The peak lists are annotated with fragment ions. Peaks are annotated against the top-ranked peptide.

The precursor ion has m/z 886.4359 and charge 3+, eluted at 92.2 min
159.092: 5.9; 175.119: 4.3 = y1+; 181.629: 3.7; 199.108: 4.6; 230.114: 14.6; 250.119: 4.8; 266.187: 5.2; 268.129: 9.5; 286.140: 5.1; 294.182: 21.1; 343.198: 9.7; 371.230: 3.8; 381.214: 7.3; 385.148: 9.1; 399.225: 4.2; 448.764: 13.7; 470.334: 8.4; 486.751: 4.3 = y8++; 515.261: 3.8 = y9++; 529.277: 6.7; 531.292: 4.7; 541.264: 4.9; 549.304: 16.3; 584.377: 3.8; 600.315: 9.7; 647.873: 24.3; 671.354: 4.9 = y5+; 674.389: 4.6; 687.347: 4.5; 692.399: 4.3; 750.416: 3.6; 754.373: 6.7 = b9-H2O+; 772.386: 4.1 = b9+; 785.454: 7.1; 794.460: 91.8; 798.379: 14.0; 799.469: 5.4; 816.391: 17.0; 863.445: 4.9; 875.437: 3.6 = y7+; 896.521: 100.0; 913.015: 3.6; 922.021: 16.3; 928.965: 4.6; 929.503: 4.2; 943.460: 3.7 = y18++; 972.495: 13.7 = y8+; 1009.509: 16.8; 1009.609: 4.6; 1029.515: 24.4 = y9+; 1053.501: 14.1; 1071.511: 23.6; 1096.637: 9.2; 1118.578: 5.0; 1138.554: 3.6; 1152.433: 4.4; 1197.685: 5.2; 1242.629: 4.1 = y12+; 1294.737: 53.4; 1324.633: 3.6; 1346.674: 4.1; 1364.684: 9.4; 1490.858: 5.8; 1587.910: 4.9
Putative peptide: EGLTGAGSVPSQTETGGVGPGFTFTFR (0.90)
Mods: none
Chemical formula: C117H177N31O40
Theoretical neutral mass: 2656.2769 Da
Precursor error: +3.4 ppm
Bond coverage: 7 of 26
Measured neutral mass: 2656.286 Da
Likely interfering peptide: TQLWASEPGTPPVPTSLPSQNPILK, charge 3, m/z 886.81; its peaks: 230.11 = b2+, 343.20 = b3+, 470.33 = y4+, 529.28 = b4+, 584.38 = y5+, 600.32 = b5+, 687.35 = b6+, 799.47 = y7+, 816.39 = b7+, 896.52 = y8+, 1009.61 = y9+, 1071.51 = b10+, 1096.64 = y10+, 1197.69 = y11+, 1294.74 = y12+, 1364.68 = b13+, 1490.86 = y14+, 1587.91 = y15+

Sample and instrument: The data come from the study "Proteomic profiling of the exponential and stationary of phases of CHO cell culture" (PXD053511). In terms of species, the sample is from Cricetulus griseus. Recorded for this sample: strain: CHO-K1GS (non-antibody producing); material: cell pellet; medium: CD FortiCHO with 4 mM L-glutamine; treatment: cycloheximide before harvest; dose: 100 µg/ml for 5 min; time: 96 h (exponential phase). The proteins had been digested by trypsin. MS/MS on Orbitrap Eclipse, fragmentation by HCD.